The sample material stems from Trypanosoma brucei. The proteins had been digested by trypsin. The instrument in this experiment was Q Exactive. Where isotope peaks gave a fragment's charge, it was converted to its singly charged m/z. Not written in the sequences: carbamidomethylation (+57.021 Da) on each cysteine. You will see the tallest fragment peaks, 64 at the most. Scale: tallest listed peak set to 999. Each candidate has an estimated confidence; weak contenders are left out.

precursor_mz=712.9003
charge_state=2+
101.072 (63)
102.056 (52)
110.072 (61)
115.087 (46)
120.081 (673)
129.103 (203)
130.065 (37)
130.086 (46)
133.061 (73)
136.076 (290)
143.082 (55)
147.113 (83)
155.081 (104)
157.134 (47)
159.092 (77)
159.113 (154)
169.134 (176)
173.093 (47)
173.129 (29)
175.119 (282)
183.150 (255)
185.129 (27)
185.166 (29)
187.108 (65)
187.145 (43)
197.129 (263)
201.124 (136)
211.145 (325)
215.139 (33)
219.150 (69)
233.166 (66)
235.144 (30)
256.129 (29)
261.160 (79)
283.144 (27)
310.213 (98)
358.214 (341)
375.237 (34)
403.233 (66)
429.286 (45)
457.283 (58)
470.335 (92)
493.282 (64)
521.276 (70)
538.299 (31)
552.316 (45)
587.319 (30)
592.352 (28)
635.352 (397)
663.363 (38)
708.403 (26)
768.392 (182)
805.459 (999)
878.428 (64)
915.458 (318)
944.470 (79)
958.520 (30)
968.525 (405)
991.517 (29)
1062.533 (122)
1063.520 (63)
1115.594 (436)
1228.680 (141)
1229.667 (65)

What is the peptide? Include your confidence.
VPLFYPFISSVR - firm

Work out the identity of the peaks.
175.119 [y1] | 708.403 [y6] | 805.459 [y7] | 403.233 [y7++] | 968.525 [y8] | 1115.594 [y9] | 1228.680 [y10] | 663.363 [y11++] | 197.129 [b2] | 310.213 [b3] | 457.283 [b4] | 169.134 [a2] | 429.286 [a4] | 159.113 [int SV-CO] | 173.129 [int IS-CO] | 183.150 [int PL-CO] | 187.108 [int SV] | 201.124 [int IS] | 211.145 [int PL] | 233.166 [int LF-CO] | 261.160 [int LF] | 358.214 [int PLF] | 521.276 [int PLFY] | 120.081 [imm. F] | 136.076 [imm. Y]